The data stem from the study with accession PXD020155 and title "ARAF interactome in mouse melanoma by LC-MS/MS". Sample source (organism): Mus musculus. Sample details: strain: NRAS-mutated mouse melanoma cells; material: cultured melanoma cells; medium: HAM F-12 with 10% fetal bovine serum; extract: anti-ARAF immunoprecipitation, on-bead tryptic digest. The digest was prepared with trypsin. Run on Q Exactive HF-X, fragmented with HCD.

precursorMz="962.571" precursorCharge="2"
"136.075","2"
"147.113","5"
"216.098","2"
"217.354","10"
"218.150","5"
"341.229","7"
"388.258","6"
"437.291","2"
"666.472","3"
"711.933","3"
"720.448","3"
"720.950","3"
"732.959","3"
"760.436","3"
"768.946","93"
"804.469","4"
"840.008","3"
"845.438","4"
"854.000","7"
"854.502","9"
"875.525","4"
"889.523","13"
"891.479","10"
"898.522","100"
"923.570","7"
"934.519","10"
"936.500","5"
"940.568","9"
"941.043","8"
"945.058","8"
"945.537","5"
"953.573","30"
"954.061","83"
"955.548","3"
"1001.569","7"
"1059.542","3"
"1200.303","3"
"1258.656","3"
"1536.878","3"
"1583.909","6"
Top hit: AIRILVQERLTQDAVAK
Confidence: 90%
Chemical formula: C84H150N26O25
Intensity explained: 59%
Bonds covered: 7 of 16
Precursor neutral mass: 1923.127 Da
Fragment ions:
b13(2+)	768.95
p-17(2+)	954.06
p-18(2+)	953.57
b16(2+)	889.52
b15(2+) M+1	854.50
b8	923.57
b3	341.23
b15(2+)	854.00
y9	1001.57
y14	1583.91
y4	388.26
y1	147.11
y2	218.15
b14(2+)	804.47
b13-17(2+)	760.44
b13	1536.88
b6	666.47
y11	1258.66
b4-17	437.29